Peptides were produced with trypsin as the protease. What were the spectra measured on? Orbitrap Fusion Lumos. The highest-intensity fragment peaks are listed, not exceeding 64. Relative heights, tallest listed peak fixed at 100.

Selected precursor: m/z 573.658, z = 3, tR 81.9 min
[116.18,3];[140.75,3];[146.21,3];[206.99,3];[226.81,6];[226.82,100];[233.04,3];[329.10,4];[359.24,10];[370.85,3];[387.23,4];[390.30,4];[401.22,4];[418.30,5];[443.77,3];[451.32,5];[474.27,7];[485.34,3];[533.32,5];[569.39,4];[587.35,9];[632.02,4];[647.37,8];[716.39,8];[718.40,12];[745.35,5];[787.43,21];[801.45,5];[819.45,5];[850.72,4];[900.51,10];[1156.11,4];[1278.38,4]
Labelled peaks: 359.24 -> y3 +ALR, 474.27 -> y4 +D, 587.35 -> y5 +L, 716.39 -> y6 +E, 787.43 -> y7 +A, 900.51 -> y8 +L, 418.30 -> b1 +[TMTpro]-I, 533.32 -> b2 +D, 647.37 -> b3 +N, 718.40 -> b4 +A, 819.45 -> b5 +T, 801.45 -> b5-H2O, 390.30 -> a1
Candidates:
  [TMTpro]-IDNATLAELDALR, 99%
Monoisotopic mass: 1717.9535 Da; Matched intensity: 38%; Bond coverage: 10 of 12; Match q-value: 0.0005; Neutral mass: 1717.952 Da; Residues the ladder does not order: A11-R13